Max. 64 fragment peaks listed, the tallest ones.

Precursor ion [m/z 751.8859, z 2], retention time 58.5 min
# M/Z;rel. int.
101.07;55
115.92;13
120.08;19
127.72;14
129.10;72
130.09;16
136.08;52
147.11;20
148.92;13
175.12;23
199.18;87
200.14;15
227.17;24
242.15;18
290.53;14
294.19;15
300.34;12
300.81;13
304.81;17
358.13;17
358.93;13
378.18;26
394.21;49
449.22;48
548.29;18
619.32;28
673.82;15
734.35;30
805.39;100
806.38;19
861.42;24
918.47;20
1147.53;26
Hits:
1. LLQDNIADAVAC(cam)AK as its M+1 isotope	very likely
Chemical formula: C63H108N18O22S; Calculated mass: 1500.7606 Da; Share of listed intensity explained: 66%; Protein's organism: Homo sapiens; Order taken from the database: D4-N5, C12-A13
Assigned peaks: Imm-Q (101.07), y1-H2O+ (129.10), y1-NH3+ (130.09), y1+ (147.11), a2+ (199.18), y2-H2O+ (200.14), b2+ (227.17), LQ internal (242.15), QDN internal (358.13), y3+ (378.18), y4+ (449.22), y5+ (548.29), y6+ (619.32), y7+ (734.35), y8+ (805.39), y9+ (918.47), y11+ (1147.53)

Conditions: The biological material was derived from Homo sapiens. Recorded for this sample: material: liver tissue; method: LC-MS/MS, Q Exactive HF. Fragmented using HCD.